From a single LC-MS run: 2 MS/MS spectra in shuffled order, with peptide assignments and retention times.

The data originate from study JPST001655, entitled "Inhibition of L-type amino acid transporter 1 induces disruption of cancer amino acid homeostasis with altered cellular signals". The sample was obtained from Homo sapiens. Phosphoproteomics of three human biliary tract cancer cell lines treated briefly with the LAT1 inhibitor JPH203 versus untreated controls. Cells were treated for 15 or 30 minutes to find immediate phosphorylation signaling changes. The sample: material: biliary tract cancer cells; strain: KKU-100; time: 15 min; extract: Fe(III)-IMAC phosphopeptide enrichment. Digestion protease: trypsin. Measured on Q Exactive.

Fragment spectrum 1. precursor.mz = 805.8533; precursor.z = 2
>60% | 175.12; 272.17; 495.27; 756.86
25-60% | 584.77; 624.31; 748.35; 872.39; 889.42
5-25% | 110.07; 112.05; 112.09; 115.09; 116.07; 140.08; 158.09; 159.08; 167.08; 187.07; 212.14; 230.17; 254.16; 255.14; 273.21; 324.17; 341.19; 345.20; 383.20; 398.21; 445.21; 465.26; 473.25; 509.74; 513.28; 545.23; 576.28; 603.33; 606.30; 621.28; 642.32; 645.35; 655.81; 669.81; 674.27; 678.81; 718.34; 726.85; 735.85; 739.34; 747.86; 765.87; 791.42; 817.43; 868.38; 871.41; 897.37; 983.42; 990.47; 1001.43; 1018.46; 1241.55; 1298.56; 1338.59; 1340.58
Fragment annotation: 175.12 [y1+] | 272.17 [y2+] | 345.20 [b1+] | 645.35 [b4+] | 889.42 [b6+] | 445.21 [b6++] | 1018.46 [b7+] | 509.74 [b7++] | 158.09 [y1-NH3+] | 254.16 [y2-H2O+] | 255.14 [y2-NH3+] | 341.19 [y3-H3PO4+] | 398.21 [y4-H3PO4+] | 495.27 [y5-H3PO4+] | 624.31 [y6-H3PO4+] | 739.34 [y7-H3PO4+] | 868.38 [y8-H3PO4+] | 584.77 [y11-H3PO4++] | 871.41 [b6-H2O+] | 872.39 [b6-NH3+] | 1001.43 [b7-NH3+] | 1241.55 [b10-H3PO4+] | 621.28 [b10-H3PO4++] | 669.81 [b11-H3PO4++] | 990.47 [a7+] | 756.86 [precursor-H3PO4++] | 112.09 [immonium R-NH3] | 230.17 [cleaved tag]
Sequence: [TMT6plex]-DSGREDEPGS[Phospho]PR (99%)
tR = 29.0 min

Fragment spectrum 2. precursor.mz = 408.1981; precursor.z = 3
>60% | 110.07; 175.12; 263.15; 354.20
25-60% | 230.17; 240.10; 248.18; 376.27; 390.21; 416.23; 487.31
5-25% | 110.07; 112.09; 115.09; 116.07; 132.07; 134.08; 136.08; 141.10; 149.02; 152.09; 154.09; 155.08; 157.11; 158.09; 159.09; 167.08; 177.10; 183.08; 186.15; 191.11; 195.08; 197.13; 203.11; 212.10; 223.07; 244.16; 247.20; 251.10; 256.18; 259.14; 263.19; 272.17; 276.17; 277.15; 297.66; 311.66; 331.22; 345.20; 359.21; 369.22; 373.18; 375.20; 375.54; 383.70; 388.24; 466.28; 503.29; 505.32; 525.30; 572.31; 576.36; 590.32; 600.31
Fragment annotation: 175.12 [y1+] | 276.17 [y2+] | 390.21 [y3+] | 503.29 [y4+] | 359.21 [b1+] | 416.23 [b2+] | 277.15 [b3++] | 157.11 [y1-H2O+] | 158.09 [y1-NH3+] | 259.14 [y2-NH3+] | 373.18 [y3-NH3+] | 572.31 [y5-H3PO4+] | 383.70 [y7-H3PO4++] | 311.66 [b4-H3PO4++] | 331.22 [a1+] | 388.24 [a2+] | 525.30 [a3+] | 375.54 [precursor-H3PO4+++] | 110.07 [immonium H] | 112.09 [immonium R-NH3] | 230.17 [cleaved tag]
Sequence: [TMT6plex]-EGHS[Phospho]INTR (99%)
tR = 30.2 min